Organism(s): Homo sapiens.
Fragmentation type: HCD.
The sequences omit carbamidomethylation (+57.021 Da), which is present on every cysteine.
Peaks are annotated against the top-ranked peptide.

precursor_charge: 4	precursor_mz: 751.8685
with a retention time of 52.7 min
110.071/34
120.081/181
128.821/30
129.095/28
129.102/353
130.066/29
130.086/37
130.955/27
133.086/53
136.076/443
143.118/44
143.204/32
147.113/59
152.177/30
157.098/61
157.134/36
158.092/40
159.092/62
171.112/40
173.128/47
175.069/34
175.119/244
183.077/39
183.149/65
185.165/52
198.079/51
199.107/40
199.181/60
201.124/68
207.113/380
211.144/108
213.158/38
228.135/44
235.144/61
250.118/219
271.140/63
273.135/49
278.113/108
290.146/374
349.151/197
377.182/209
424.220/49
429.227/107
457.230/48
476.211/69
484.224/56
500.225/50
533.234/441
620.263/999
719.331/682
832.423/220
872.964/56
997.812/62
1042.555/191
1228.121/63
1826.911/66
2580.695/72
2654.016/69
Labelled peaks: 175.119 (y1); 290.146 (y2); 476.211 (y4); 533.234 (y5); 620.263 (y6); 719.331 (y7); 832.423 (y8); 1042.555 (y10); 157.098 (b1); 158.092 (y1-NH3); 1228.121 (b22-NH3 2+); 129.102 (a1); 171.112 (internal PT-CO); 183.149 (internal PL-CO); 185.165 (internal IV-CO); 199.107 (internal PT); 211.144 (internal PL); 213.158 (internal IV); 271.140 (internal GVN); 110.071 (H immonium); 120.081 (F immonium); 159.092 (W immonium)
Suggested sequence: (carb)-LEGHDRGVNWAAFHPTMPLIVSGADDR (highly likely)
Mods: carbamylation on the N-terminus; Elemental formula: C131H198N40O40S; Matched intensity: 59%; From protein: Coatomer subunit alpha (COPA, P53621); Measured neutral mass: 3003.445 Da; Order not shown by the fragments: E2-M17, P18-L19, A24-D25